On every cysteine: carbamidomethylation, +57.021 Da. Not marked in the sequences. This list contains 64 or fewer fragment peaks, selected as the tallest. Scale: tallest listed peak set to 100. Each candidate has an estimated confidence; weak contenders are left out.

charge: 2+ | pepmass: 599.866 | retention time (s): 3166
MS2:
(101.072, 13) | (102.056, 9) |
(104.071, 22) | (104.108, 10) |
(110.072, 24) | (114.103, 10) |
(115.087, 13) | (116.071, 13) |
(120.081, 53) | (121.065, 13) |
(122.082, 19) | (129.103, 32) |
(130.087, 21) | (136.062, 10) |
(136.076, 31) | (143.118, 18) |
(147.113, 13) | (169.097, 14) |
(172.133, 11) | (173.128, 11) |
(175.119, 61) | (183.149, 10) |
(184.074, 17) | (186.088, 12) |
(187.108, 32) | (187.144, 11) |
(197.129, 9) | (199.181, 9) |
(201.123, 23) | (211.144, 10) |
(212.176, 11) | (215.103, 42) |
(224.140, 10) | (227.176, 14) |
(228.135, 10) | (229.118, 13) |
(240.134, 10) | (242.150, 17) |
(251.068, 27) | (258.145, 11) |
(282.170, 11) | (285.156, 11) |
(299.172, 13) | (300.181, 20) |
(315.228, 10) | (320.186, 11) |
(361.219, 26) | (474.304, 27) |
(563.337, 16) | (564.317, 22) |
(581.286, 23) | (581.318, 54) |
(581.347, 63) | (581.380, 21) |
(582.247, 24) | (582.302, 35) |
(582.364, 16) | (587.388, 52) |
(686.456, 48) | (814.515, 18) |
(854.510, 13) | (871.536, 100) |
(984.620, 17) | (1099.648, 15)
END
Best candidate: VDIGQVLLSVR
P(correct): 99%
Chemical formula: C53H95N15O16 | Explained intensity: 35% | Bond coverage: 9 of 10 | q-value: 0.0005 | Residues whose order the peaks leave open: S9-V10
Fragment assignments: 101.072 = immonium Q, 175.119 = y1, 187.108 = a2, 215.103 = b2, 285.156 = int(GQV), 299.172 = int(IGQ), 361.219 = y3, 474.304 = y4, 587.388 = y5, 686.456 = y6, 814.515 = y7, 854.510 = y8-NH3, 871.536 = y8, 984.620 = y9, 1099.648 = y10

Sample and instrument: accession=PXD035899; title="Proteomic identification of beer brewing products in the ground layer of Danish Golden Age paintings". The proteins underwent trypsin digestion. The mass spectrometer used was Q Exactive HF, with HCD as the fragmentation method.